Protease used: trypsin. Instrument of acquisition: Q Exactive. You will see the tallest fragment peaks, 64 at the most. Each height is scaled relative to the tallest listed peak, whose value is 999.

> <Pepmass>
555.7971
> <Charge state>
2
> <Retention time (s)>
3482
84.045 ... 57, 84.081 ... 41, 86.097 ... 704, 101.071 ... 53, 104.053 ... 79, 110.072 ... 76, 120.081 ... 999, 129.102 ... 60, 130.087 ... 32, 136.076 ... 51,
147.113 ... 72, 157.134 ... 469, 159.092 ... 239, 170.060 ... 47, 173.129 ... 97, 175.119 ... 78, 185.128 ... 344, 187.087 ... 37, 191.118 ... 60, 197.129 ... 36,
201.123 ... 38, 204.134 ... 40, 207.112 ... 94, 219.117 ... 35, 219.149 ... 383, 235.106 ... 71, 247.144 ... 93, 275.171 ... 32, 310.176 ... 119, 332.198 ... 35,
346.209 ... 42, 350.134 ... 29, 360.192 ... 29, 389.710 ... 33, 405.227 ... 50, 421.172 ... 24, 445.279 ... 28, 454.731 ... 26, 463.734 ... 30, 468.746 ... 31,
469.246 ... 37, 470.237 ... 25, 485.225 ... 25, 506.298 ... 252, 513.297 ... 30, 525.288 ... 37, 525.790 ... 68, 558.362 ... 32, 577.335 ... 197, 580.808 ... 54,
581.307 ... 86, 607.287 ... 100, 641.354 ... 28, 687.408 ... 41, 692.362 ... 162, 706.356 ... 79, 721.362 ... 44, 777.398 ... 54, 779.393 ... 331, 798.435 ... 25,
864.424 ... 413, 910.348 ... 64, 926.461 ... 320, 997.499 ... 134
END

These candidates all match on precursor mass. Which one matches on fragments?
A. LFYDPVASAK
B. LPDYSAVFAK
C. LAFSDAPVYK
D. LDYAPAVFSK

C - LAFSDAPVYK.

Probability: 99%
Peak annotations: 84.081 -> immonium K-17, 86.097 -> immonium L/I, 120.081 -> immonium F, 129.102 -> y1-18, 130.087 -> y1-17, 136.076 -> immonium Y, 147.113 -> y1, 157.134 -> a2, 185.128 -> b2, 197.129 -> internal-PV, 207.112 -> internal-FS-28, 235.106 -> internal-FS, 310.176 -> y2, 332.198 -> b3, 350.134 -> internal-FSD, 360.192 -> internal-PVY, 421.172 -> internal-AFSD, 454.731 -> y8-18(2+), 463.734 -> y8(2+), 506.298 -> y4, 577.335 -> y5, 692.362 -> y6, 779.393 -> y7, 926.461 -> y8, 997.499 -> y9
Further peaks fit a co-eluting peptide: AAPHSVSAMQELVAAGK [z=3] - 204.134 -> y2, 275.171 -> y3, 346.209 -> y4, 445.279 -> y5, 558.362 -> y6, 687.408 -> y7, 721.362 -> b8